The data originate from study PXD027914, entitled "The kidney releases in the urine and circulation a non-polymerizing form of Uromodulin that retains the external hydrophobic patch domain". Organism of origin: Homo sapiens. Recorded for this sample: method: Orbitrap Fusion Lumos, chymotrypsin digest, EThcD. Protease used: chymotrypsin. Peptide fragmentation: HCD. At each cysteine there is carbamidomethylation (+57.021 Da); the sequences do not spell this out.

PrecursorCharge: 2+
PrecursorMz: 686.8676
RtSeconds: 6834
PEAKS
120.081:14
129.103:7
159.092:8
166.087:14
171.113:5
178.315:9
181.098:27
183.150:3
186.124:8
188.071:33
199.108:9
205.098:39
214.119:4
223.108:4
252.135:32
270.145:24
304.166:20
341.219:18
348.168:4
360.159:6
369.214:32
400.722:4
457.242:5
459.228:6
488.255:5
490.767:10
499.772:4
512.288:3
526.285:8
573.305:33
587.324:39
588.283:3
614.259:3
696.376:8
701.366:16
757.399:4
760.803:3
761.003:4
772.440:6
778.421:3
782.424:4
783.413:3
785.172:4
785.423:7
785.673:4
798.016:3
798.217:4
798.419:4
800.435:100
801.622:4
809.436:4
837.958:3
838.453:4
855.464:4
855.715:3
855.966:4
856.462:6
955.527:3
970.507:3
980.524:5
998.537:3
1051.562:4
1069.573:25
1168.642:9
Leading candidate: NVKDMLVPTAVW
Estimated confidence: very high, 99%
Alternatives: none
Modifications: none | Chemical formula: C63H101N15O17S | Calculated mass: 1371.7221 Da | Precursor error: -1.0 ppm | Matched intensity: 66% | Cleavages seen: 8 of 11 | Protein's organism: Homo sapiens | Precursor neutral mass: 1371.721 Da | Order not shown by the fragments: N1-V2, K3-D4, P8-T9
Assignments: Imm-W at 159.092 | int. AV at 171.113 | int. PT-H2O at 181.098 | a2 at 186.124 | int. PT at 199.108 | y1 at 205.098 | b2 at 214.119 | int. PTA-H2O at 252.135 | int. PTA at 270.145 | y2 at 304.166 | int. DML at 360.159 | int. VPTA at 369.214 | b7++ at 400.722 | b4 at 457.242 | int. DMLV at 459.228 | int. KDML at 488.255 | b9-H2O++ at 490.767 | b9++ at 499.772 | b10-H2O++ at 526.285 | y5 at 573.305 | b5 at 588.283 | b6 at 701.366 | a7 at 772.440 | b7-H2O at 782.424 | b7-NH3 at 783.413 | b7 at 800.435 | b9-H2O at 980.524 | b9 at 998.537 | b10-H2O at 1051.562 | b10 at 1069.573 | b11 at 1168.642